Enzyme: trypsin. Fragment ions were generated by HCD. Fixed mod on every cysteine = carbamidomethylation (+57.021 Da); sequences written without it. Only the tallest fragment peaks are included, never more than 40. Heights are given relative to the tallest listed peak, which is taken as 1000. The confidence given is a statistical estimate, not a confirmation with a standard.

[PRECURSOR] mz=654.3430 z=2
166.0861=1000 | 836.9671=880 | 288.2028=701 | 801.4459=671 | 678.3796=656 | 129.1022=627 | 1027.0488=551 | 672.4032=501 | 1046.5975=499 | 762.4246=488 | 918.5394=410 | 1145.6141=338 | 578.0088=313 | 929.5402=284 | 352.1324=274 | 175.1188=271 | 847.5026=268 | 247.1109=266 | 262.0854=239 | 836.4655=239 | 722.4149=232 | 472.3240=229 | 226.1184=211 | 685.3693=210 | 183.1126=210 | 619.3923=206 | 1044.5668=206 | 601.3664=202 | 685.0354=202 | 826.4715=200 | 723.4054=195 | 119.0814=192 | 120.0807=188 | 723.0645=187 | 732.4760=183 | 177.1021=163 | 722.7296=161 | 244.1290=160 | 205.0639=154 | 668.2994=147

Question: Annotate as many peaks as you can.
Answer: 120.0807 (imm(F)); 175.1188 (y1); 262.0854 (b2); 619.3923 (y5); 732.4760 (y6); 847.5026 (y7); 918.5394 (y8); 1046.5975 (y9)

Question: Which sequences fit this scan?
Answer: TCQADIIFLAR [0.98]
Likely interfering peptide: VM[Oxidation]GFIGGTADKPAPITDKEAEAILR/4 at m/z 654.85, with 247.1109 (b2); 288.2028 (y2); 472.3240 (y4); 601.3664 (y5); 672.4032 (y6); 801.4459 (y7); 929.5402 (y8); 1044.5668 (y9); 1145.6141 (y10)